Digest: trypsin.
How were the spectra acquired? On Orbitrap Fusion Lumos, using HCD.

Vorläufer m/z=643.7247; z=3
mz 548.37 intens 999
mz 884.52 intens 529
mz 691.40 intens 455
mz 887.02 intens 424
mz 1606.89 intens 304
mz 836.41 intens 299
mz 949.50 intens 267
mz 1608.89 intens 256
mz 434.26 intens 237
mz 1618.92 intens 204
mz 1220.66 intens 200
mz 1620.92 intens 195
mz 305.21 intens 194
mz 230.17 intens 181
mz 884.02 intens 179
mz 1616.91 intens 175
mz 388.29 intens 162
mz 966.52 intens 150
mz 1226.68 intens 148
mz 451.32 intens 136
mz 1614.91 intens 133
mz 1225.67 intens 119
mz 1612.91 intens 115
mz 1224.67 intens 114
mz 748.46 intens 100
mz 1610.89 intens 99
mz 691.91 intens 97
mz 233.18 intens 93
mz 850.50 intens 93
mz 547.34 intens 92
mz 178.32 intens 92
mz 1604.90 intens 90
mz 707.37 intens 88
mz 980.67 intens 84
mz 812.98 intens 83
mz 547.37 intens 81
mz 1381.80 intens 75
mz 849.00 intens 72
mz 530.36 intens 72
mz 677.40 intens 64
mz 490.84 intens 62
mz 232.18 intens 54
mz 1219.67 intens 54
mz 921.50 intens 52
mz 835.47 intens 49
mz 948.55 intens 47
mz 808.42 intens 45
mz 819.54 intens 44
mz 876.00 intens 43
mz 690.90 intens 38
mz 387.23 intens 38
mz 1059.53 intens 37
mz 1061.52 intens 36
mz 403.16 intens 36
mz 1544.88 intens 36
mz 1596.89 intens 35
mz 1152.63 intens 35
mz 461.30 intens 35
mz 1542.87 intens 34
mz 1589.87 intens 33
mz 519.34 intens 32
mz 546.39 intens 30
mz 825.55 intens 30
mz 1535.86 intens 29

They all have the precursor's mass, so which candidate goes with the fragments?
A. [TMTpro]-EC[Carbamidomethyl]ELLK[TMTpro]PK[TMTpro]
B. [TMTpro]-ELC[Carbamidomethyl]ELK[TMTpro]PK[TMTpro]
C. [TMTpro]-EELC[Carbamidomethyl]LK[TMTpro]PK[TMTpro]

The answer is [TMTpro]-ELC[Carbamidomethyl]ELK[TMTpro]PK[TMTpro], option B.

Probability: 0.99
Assigned peaks: 548.37 y2+ | 691.40 b6++ | 836.41 b4+ | 949.50 b5+ | 434.26 b1+ | 305.21 intact tag | 451.32 y1+ | 748.46 y7++ | 691.91 y6++ | 547.34 b2+ | 707.37 b3+ | 980.67 y3+ | 1381.80 b6+ | 530.36 y2-H2O+ | 490.84 y3++ | 921.50 a5+ | 835.47 C[Carbamidomethyl]ELK[TMTpro] internal | 808.42 a4+ | 403.16 LC[Carbamidomethyl]E internal | 519.34 a2+